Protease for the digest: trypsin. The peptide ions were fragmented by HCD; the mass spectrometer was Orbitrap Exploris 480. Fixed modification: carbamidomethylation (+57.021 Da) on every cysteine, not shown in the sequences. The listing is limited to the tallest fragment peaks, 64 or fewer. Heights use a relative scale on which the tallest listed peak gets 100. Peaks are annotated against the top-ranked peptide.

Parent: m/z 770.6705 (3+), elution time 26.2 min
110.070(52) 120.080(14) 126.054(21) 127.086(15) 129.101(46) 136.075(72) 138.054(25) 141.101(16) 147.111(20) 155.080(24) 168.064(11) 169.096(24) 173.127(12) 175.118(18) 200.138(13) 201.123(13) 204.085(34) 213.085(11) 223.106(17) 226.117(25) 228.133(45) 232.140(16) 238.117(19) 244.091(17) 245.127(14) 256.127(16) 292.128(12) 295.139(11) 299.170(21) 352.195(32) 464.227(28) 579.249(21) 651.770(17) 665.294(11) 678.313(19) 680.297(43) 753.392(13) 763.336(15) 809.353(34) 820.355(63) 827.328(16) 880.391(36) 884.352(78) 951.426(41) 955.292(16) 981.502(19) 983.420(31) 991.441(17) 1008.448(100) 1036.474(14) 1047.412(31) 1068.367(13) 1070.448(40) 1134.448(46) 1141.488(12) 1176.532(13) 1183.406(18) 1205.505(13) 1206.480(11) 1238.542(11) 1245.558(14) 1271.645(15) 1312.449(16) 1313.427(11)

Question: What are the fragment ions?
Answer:
175.118,y1
232.140,y2
464.227,y4
579.249,y5
680.297,y6
827.328,y7
884.352,y8
1047.412,y9
1134.448,y10
651.770,y12²⁺
352.195,b3
678.313,b6
809.353,b7
880.391,b8
951.426,b9
1008.448,b10
1176.532,b12
763.336,y7-CH4SO
820.355,y8-CH4SO
983.420,y9-CH4SO
1070.448,y10-CH4SO
1141.488,y11-CH4SO
1238.542,y12-CH4SO
1245.558,b13-H2O
127.086,int. GP-CO
141.101,int. PA-CO
155.080,int. GP
169.096,int. PA
213.085,int. PD
226.117,int. AGP
238.117,int. PAS-H2O
256.127,int. PAS
110.070,imm. H
136.075,imm. Y

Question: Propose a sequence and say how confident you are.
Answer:
#1 TLHPDNMAAGPASYGM(+15.99)TDTMGR, 99%

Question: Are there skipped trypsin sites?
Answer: The peptide contains none.

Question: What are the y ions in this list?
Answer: y1, y2, y4, y5, y6, y7, y8, y9, y10 and y12.

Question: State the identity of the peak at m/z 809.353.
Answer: mz=809.353; ion=b7; description=the first 7 residues (TLHPDNM), charge 1+

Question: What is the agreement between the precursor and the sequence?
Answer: Theory gives m/z 770.6698; the error is then +0.9 ppm.